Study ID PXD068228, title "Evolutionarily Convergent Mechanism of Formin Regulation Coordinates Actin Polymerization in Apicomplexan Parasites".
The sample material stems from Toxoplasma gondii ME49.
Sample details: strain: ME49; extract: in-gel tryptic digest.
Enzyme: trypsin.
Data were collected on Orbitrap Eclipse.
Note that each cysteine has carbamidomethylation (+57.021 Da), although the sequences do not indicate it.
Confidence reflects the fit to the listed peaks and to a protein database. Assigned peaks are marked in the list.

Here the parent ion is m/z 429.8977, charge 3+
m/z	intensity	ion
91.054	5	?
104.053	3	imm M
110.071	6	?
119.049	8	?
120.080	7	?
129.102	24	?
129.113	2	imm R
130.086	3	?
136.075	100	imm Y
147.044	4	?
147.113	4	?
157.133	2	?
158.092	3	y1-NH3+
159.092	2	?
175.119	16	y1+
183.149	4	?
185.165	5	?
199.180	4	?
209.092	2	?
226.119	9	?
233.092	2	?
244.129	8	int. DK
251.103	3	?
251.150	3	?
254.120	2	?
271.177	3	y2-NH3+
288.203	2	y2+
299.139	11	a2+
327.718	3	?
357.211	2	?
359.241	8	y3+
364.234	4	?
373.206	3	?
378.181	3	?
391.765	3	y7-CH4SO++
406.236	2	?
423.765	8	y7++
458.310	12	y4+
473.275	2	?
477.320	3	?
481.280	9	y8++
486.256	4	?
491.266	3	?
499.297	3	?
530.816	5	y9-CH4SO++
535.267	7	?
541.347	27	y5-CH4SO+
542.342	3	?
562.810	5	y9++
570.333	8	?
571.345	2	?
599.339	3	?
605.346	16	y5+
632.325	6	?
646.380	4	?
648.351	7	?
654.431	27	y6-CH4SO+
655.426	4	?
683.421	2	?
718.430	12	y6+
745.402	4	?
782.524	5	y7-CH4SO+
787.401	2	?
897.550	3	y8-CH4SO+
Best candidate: YYDKIM(ox)VALR [0.99]
Modifications: oxidation on M6 | Formula: C59H94N14O16S | Calculated mass: 1286.6693 Da | Share of listed intensity explained: 61% | Bonds covered: 9 of 9 | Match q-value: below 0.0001 | Source protein: Transmembrane protein (TGME49_258870, S8F787) | Location: 765-774 | Protein's organism: Toxoplasma gondii | Measured neutral mass: 1286.671 Da | Stretches of unproven order: none